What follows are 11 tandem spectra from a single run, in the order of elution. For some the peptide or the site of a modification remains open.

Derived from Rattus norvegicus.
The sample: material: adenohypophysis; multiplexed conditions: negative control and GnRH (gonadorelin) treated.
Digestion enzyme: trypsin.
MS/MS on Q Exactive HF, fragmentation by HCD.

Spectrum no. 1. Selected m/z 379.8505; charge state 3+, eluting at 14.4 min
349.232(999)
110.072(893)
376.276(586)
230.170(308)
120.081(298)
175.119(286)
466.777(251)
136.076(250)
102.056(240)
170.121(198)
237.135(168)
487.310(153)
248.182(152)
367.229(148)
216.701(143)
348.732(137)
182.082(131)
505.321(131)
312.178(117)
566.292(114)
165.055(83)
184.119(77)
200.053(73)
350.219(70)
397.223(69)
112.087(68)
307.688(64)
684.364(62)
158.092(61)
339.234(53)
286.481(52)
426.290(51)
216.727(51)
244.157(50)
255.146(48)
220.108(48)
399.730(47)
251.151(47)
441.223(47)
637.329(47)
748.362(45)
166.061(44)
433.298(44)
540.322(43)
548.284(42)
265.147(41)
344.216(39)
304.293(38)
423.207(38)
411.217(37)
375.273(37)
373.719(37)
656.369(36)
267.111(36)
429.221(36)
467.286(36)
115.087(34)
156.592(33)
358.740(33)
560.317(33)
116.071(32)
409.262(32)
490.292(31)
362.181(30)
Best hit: unidentified

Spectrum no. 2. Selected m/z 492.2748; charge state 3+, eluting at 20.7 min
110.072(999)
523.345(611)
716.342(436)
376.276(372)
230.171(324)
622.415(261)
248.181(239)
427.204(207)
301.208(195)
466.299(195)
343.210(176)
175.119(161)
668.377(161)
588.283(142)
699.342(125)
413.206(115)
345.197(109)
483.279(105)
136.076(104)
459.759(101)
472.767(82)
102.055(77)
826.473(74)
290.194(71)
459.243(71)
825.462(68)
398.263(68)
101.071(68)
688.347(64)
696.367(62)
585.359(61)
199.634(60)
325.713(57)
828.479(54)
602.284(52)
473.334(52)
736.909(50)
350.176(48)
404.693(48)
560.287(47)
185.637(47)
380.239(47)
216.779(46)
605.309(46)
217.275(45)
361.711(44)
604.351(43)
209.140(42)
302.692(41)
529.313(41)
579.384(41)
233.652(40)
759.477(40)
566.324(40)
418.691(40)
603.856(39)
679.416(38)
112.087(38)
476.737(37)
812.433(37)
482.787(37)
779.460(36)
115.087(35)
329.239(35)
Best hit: [TMT6plex]-N[Deamidated]NEQHVFK[TMT6plex]
Confidence: probable, 95%
Mods: a TMT 6/10/11-plex tag on the N-terminus, deamidation on N1 and a TMT 6/10/11-plex tag on K8; Molecular formula: C60[13C]8H105N15[15N]2O19
Assigned peaks:
  110.072 immonium H
  523.345 y2
  716.342 b4
  376.276 y1
  230.171 whole tag
  622.415 y3
  427.204 b5²⁺
  588.283 b3
  345.197 b1
  102.055 immonium E
  459.243 b2
  101.071 immonium Q
  688.347 a4
  560.287 a3
  380.239 y4²⁺
  759.477 y4
  418.691 b5-NH3²⁺
  476.737 b6²⁺

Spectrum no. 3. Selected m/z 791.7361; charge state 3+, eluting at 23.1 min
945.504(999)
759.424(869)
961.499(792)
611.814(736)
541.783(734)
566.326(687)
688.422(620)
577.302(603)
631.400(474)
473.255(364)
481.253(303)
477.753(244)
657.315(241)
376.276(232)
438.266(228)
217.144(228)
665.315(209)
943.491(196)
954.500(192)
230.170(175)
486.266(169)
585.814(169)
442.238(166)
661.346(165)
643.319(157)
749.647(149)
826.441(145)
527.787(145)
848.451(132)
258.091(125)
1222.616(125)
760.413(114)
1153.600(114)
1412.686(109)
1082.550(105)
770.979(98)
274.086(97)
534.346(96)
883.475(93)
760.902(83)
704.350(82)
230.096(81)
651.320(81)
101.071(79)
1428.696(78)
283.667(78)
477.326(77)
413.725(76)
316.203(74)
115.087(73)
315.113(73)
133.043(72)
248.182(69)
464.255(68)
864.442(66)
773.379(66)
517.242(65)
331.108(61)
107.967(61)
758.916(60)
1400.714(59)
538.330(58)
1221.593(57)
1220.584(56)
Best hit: [TMT6plex]-AHQPYGAQAC[Carbamidomethyl]VP[Oxidation]C[Carbamidomethyl]GPGTK[TMT6plex]
Confidence: favoured, 75%
Assigned peaks:
  961.499 y7
  541.783 b8²⁺
  566.326 b3
  688.422 y5
  577.302 b9²⁺
  631.400 y4
  481.253 y7²⁺
  477.753 b7²⁺
  657.315 b10²⁺
  376.276 y1
  438.266 b2
  943.491 y7-H2O
  954.500 b7
  230.170 whole tag
  442.238 b6²⁺
  826.441 b5
  848.451 y6
  1153.600 b9
  1412.686 b11
  1082.550 b8
  274.086 int P[Oxidation]C[Carbamidomethyl]
  534.346 y3
  101.071 immonium Q
  283.667 b3²⁺
  477.326 y2
  413.725 b5²⁺
  316.203 y4²⁺
  315.113 int C[Carbamidomethyl]GP
  133.043 immonium C(cam)
  517.242 int PYGAQ
  331.108 int P[Oxidation]C[Carbamidomethyl]G
  538.330 a3
  1221.593 y9 iso1
  1220.584 y9

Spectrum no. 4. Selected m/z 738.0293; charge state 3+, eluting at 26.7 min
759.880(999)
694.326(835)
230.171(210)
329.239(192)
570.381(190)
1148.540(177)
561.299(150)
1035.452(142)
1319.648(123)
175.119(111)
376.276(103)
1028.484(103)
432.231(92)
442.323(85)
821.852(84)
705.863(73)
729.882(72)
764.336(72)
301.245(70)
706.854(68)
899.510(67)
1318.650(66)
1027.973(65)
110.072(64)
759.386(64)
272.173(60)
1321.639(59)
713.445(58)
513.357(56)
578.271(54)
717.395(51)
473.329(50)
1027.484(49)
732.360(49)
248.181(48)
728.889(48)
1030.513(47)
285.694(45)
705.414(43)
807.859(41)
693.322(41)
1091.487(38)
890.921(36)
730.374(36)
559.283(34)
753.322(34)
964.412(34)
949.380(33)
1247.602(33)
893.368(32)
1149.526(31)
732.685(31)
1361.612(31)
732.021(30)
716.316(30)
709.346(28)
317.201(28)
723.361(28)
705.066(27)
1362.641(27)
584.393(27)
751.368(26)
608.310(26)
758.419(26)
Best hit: unidentified

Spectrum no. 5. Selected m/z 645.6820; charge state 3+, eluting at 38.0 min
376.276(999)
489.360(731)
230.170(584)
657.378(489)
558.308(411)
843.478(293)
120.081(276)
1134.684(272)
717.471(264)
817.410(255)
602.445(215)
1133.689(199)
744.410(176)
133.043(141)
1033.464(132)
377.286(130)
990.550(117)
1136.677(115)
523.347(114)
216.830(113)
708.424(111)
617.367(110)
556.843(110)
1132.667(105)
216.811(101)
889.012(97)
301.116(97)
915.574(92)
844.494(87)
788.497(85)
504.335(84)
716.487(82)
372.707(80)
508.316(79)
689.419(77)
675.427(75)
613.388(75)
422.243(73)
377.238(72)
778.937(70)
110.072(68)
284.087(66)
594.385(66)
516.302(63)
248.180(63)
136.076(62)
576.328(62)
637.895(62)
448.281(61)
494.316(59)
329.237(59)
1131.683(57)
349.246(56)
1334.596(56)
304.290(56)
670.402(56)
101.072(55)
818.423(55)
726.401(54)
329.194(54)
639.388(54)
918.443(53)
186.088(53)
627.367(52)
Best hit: [TMT6plex]-VNDVC[Carbamidomethyl]TN[Deamidated]GQDLIK[TMT6plex]
Confidence: probable, 90%
Alternatives: [TMT6plex]-VNDVC[Carbamidomethyl]TNGQ[Deamidated]DLIK[TMT6plex] - outside chance, 5%
The fragments leave the site open.
Mods: a TMT 6/10/11-plex tag on the N-terminus, carbamidomethylation on C5, deamidation on N7 and a TMT 6/10/11-plex tag on K13; Molecular formula: C76[13C]8H141N19[15N]2O28S
Assigned peaks (first sequence):
  376.276 y1
  489.360 y2
  230.170 whole tag
  657.378 b4
  558.308 b3
  717.471 y4
  817.410 b5
  602.445 y3
  133.043 immonium C(cam)
  301.116 int N[Deamidated]GQ
  329.237 b1
  101.072 immonium Q

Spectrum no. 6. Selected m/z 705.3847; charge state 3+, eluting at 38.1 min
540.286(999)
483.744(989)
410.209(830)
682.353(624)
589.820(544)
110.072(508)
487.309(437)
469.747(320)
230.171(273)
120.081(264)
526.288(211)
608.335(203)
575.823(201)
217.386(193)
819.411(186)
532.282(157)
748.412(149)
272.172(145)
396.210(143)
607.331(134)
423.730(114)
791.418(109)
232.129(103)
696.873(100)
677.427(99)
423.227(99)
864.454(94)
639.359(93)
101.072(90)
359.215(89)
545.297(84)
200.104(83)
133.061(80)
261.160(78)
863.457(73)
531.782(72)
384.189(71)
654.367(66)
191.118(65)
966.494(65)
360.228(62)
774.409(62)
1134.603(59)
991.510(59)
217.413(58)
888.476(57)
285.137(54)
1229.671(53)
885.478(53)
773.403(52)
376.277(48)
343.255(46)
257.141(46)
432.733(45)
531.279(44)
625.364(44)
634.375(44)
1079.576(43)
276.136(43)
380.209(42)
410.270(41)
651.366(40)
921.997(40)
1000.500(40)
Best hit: [TMT6plex]-IWGSSQLIDHPHLEPR
Confidence: favoured, 75%
Assigned peaks:
  110.072 immonium H
  230.171 whole tag
  748.412 y6
  272.172 y2
  101.072 immonium Q
  384.189 y3-NH3
  888.476 b6
  1229.671 b9
  885.478 y7
  343.255 b1
  651.366 y5
  921.997 b14²⁺
  1000.500 y8

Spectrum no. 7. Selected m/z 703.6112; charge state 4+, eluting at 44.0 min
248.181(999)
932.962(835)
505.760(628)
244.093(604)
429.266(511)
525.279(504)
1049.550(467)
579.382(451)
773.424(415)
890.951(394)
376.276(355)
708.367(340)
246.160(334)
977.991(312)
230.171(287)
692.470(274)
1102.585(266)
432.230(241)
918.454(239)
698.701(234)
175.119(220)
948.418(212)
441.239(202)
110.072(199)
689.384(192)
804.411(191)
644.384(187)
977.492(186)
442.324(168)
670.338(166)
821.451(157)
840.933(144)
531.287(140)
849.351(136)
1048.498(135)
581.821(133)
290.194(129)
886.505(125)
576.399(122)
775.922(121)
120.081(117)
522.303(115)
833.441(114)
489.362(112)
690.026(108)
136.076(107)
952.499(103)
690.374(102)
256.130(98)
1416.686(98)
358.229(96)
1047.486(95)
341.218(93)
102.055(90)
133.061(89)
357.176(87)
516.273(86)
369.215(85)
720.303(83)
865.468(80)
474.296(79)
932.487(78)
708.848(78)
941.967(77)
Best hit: [TMT6plex]-QAPYDNLN[Deamidated]DK[TMT6plex]DQELGEYLAR
Confidence: secure, 98%
Mods: a TMT 6/10/11-plex tag on the N-terminus, deamidation on N8 and a TMT 6/10/11-plex tag on K10; Molecular formula: C117[13C]8H193N29[15N]2O42; Taxon: Rattus norvegicus
Assigned peaks:
  429.266 b2
  890.951 y13²⁺
  708.367 y6
  230.171 whole tag
  918.454 b6
  175.119 y1
  689.384 b4
  804.411 b5
  821.451 y7
  775.922 y11²⁺
  522.303 y4
  833.441 y12²⁺
  136.076 immonium Y
  358.229 b1
  102.055 immonium E
  932.487 y8-H2O

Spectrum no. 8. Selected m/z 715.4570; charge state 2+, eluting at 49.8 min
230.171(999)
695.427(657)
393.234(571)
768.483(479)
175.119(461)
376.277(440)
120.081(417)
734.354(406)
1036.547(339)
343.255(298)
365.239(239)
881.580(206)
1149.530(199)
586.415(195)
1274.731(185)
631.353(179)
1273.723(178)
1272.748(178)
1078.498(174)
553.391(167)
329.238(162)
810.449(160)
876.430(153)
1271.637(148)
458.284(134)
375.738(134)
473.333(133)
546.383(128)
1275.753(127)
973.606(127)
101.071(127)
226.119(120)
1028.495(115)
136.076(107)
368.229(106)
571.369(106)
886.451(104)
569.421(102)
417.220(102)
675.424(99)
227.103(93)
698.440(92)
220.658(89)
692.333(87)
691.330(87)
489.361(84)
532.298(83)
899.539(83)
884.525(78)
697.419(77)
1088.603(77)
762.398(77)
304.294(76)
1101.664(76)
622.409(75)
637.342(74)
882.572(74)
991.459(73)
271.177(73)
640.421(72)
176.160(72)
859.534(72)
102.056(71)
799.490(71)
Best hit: [TMT6plex]-VLQ[Deamidated]ALEGLK[TMT6plex]
Confidence: favoured, 75%
Assigned peaks:
  230.171 whole tag
  376.277 y1
  329.238 b1
  546.383 y3
  571.369 b3
  675.424 y4
  489.361 y2
  884.525 b6
  1101.664 y8
  859.534 y6
  102.056 immonium E

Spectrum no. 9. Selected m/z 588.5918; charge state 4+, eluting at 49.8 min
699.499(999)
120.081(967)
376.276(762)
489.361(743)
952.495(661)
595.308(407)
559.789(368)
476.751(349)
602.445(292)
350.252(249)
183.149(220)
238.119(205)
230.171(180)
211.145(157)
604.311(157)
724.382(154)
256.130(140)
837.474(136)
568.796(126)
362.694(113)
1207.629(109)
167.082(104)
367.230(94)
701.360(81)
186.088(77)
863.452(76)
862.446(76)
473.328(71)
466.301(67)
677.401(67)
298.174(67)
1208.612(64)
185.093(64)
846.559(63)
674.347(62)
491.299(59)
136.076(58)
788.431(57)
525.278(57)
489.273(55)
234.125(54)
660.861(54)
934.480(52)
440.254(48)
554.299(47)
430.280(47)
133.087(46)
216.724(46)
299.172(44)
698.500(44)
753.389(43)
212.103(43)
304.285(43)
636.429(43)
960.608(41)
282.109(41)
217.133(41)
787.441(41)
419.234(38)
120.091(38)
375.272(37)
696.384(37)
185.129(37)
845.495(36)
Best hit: [TMT6plex]-HVEELDPSALANFPLLK[TMT6plex]
Confidence: secure, 99%
Mods: a TMT 6/10/11-plex tag on the N-terminus and a TMT 6/10/11-plex tag on K17; Molecular formula: C103[13C]8H177N23[15N]2O30; Taxon: Rattus norvegicus
Assigned peaks:
  699.499 y4
  120.081 immonium F
  376.276 y1
  489.361 y2
  952.495 b6
  595.308 b9-H2O²⁺
  559.789 b8-H2O²⁺
  476.751 b6²⁺
  602.445 y3
  350.252 y4²⁺
  183.149 int PL-CO
  238.119 int PSA-H2O
  230.171 whole tag
  211.145 int PL
  604.311 b9²⁺
  724.382 b4
  256.130 int PSA
  837.474 b5
  568.796 b8²⁺
  362.694 b4²⁺
  1207.629 b9
  167.082 int PS-H2O
  367.230 b1
  186.088 int AN
  466.301 b2
  298.174 b3²⁺
  185.093 int PS
  846.559 y5
  525.278 b7²⁺
  660.861 b10²⁺
  934.480 b6-H2O
  440.254 int PSALA
  299.172 int LAN
  753.389 b12²⁺
  960.608 y6
  419.234 b5²⁺
  696.384 a4
  185.129 int AL

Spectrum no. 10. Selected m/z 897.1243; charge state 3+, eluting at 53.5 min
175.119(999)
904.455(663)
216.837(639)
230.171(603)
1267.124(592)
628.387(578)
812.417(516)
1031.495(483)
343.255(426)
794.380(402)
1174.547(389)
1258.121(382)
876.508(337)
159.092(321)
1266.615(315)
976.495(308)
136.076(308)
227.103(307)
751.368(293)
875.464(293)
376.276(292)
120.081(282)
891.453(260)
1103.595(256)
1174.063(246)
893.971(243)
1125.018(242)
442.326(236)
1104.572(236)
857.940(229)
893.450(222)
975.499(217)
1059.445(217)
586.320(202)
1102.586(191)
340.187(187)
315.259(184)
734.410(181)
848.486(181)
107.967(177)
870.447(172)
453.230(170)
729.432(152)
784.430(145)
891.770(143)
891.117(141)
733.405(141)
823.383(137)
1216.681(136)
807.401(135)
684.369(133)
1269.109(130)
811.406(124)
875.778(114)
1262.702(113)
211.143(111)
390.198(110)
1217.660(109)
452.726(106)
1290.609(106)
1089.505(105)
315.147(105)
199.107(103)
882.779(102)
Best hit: not identified

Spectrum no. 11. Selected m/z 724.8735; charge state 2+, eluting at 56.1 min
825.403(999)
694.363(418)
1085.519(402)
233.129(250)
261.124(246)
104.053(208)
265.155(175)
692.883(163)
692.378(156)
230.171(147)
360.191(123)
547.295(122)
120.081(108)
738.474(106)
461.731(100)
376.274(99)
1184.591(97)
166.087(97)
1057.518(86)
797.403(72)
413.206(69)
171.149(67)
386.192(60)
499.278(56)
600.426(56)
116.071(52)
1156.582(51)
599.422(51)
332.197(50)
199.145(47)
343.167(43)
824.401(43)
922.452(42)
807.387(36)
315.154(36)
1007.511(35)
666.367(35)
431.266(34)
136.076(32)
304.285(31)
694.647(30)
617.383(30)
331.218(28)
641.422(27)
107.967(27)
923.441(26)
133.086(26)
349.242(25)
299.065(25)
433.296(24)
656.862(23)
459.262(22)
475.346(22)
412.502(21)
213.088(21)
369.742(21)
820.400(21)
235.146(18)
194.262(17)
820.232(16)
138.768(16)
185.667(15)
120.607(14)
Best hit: [TMT6plex]-TSEFMPYVVF
Confidence: secure, 99%
Mods: a TMT 6/10/11-plex tag on the N-terminus; Molecular formula: C67[13C]4H102N11[15N]O18S; Taxon: Rattus norvegicus
Assigned peaks:
  825.403 b5
  694.363 b4
  1085.519 b7
  233.129 int PY-CO
  261.124 int PY
  104.053 immonium M
  265.155 y2
  230.171 whole tag
  360.191 int PYV
  547.295 b3
  120.081 immonium F
  1184.591 b8
  166.087 y1
  1057.518 a7
  797.403 a5
  171.149 int VV-CO
  199.145 int VV
  922.452 b6
  807.387 b5-H2O
  666.367 a4
  136.076 immonium Y
  331.218 b1
  459.262 int PYVV